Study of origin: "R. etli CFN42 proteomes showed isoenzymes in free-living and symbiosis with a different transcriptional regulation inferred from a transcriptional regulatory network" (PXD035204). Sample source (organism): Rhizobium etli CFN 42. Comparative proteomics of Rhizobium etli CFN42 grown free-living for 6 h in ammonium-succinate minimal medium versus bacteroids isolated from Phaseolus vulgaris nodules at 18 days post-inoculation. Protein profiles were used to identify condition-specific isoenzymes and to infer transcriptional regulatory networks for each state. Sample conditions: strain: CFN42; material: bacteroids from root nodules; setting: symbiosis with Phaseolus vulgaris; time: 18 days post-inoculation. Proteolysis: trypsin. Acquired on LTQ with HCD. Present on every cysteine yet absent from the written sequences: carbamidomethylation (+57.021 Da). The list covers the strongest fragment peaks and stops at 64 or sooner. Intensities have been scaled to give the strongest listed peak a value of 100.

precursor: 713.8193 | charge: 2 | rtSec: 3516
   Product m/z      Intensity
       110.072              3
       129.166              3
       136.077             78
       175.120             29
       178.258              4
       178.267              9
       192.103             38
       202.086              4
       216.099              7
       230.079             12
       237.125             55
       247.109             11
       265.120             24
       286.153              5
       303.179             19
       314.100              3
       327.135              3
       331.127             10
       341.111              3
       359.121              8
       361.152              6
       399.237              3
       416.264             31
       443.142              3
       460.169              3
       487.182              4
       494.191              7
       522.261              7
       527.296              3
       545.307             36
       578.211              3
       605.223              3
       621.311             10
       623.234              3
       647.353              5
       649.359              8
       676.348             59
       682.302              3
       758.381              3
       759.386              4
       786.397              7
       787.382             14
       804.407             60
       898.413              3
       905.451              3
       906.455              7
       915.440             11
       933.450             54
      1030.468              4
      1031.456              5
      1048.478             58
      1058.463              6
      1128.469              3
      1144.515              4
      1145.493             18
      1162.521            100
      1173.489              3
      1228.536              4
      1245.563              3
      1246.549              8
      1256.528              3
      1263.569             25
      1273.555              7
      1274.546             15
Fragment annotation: [(175.120, "y1 +R"), (303.179, "y2 +Q"), (416.264, "y3 +L"), (545.307, "y4 +E"), (676.348, "y5 +M"), (804.407, "y6 +Q"), (933.450, "y7 +E"), (1048.478, "y8 +D"), (1162.521, "y9 +N"), (1263.569, "y10 +T"), (265.120, "b2 +YT"), (494.191, "b4 +ND"), (623.234, "b5 +E"), (286.153, "y2-NH3"), (399.237, "y3-NH3"), (527.296, "y4-H2O"), (786.397, "y6-H2O"), (787.382, "y6-NH3"), (915.440, "y7-H2O"), (1030.468, "y8-H2O"), (1031.456, "y8-NH3"), (1144.515, "y9-H2O"), (1145.493, "y9-NH3"), (1245.563, "y10-H2O"), (1246.549, "y10-NH3"), (247.109, "b2-H2O"), (361.152, "b3-H2O"), (605.223, "b5-H2O"), (237.125, "a2"), (216.099, "int. TN"), (230.079, "int. ND"), (331.127, "int. TND"), (341.111, "int. NDE-H2O"), (359.121, "int. NDE"), (460.169, "int. TNDE"), (487.182, "int. NDEQ"), (136.077, "imm(Y)")]
Match: YTNDEQMELQR [99%]
Molecular formula: C58H91N17O23S
Monoisotopic mass: 1425.6194 Da
Precursor error: +3.2 ppm
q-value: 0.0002
Protein match: Probable dehydrogenase/reductase protein (RHE_PE00207, Q2K0J6)
Residues whose order the peaks leave open: none